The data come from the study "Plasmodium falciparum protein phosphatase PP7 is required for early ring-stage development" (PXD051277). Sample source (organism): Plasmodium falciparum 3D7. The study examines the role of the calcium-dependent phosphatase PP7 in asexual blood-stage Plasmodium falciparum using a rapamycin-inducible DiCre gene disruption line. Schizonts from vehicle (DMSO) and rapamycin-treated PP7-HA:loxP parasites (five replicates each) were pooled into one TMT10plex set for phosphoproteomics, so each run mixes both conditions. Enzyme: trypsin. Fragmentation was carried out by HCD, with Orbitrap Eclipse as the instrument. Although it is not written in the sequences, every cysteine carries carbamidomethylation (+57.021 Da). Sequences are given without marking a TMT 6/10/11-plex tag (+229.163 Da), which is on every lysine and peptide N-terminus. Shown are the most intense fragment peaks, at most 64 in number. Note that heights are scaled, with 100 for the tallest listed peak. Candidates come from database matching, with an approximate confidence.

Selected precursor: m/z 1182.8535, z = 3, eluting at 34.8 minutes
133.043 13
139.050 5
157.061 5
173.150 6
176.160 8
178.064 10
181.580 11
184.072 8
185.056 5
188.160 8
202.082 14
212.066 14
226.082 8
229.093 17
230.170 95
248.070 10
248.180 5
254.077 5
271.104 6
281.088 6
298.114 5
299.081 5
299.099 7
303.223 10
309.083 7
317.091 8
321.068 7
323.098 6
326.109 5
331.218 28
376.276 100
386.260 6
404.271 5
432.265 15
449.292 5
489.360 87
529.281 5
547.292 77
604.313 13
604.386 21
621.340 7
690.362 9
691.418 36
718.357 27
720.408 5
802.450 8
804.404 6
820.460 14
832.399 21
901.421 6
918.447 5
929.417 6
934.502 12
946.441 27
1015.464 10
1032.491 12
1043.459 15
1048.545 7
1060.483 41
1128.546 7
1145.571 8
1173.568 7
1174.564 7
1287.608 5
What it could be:
1) TTDGNNNNINNSNSSSCCSNNNNESDIK, 0.99
Modifications: only the fixed ones
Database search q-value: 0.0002
Protein match: LisH domain-containing protein, putative (PF3D7_1303400, Q8IET1)
Location: 385-412
Observed mass: 3545.539 Da
Peak annotations: 376.276 is y1 | 230.170 is cleaved tag | 489.360 is y2 | 547.292 is b3 | 1060.483 is b8 | 691.418 is y4 | 331.218 is b1 | 946.441 is b7 | 718.357 is b5 | 832.399 is b6 | 604.386 is y3 | 229.093 is int. NN | 432.265 is b2 | 1043.459 is b8-NH3 | 820.460 is y5 | 202.082 is int. NS | 604.313 is b4 | 133.043 is imm. C(cam) | 934.502 is y6 | 1032.491 is a8 | 303.223 is a1 | 248.070 is int. SC | 690.362 is a5 | 802.450 is y5-H2O | 1145.571 is y8-NH3 | 184.072 is int. NS-H2O | 1048.545 is y7 | 321.068 is int. CC | 1174.564 is b9 isotope | 1173.568 is b9 | 804.404 is a6 | 404.271 is a2 | 918.447 is a7 | 529.281 is b3-H2O | 1287.608 is b10